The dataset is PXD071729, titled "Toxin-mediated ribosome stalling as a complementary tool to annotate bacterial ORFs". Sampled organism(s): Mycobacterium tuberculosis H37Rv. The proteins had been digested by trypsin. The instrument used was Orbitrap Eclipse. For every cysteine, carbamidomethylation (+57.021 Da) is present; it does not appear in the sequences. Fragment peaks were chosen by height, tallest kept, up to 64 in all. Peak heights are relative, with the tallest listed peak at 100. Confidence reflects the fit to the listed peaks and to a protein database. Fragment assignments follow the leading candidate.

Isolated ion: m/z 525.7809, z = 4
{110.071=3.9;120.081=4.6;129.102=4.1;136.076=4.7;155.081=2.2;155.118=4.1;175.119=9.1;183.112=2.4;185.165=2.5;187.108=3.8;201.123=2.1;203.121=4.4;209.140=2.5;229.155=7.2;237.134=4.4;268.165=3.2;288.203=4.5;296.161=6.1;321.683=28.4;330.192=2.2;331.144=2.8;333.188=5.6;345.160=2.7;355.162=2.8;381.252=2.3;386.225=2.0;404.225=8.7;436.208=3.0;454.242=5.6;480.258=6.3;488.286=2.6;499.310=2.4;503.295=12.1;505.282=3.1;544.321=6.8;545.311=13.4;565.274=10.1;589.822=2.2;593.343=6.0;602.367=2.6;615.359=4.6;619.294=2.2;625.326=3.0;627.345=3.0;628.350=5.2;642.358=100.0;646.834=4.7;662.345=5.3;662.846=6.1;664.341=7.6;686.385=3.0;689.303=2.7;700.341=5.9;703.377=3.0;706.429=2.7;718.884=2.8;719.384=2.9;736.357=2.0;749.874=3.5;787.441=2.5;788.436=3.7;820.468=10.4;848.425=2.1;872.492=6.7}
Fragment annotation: 175.119 [y1 +R]; 333.188 [y3 +GT]; 404.225 [y4 +A]; 503.295 [y5 +V]; 602.367 [y6 +V]; 872.492 [y9 +GNV]; 505.282 [y10^2 +H]; 662.345 [y13^2 +ADQ]; 718.884 [y14^2 +I]; 237.134 [b2 +HV]; 565.274 [b5 +EAQ]; 664.341 [b6 +V]; 700.341 [b13^2]; 749.874 [b14^2 +V]; 209.140 [a2]; 110.071 [immonium H]; 662.846 [y13^2 isotope]; 719.384 [y14^2 isotope]
Peptide: HVEAQVIADQHGNVVVAGTR
Posterior probability: 99%
Lower-ranked matches: none
PTMs: none
Mass error: +3.5 ppm
Explained intensity: 25%
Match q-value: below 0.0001
Species: Mycobacterium tuberculosis
Precursor neutral mass: 2099.094 Da
Order taken from the database: H1-V2, E3-Q5, A8-Q10, G12-N13, G18-T19
Probably co-isolated: CAVLDEVTAAGLQAR (3+), giving 331.144 [b3]; 544.321 [y5]; 615.359 [y6]; 787.441 [y8]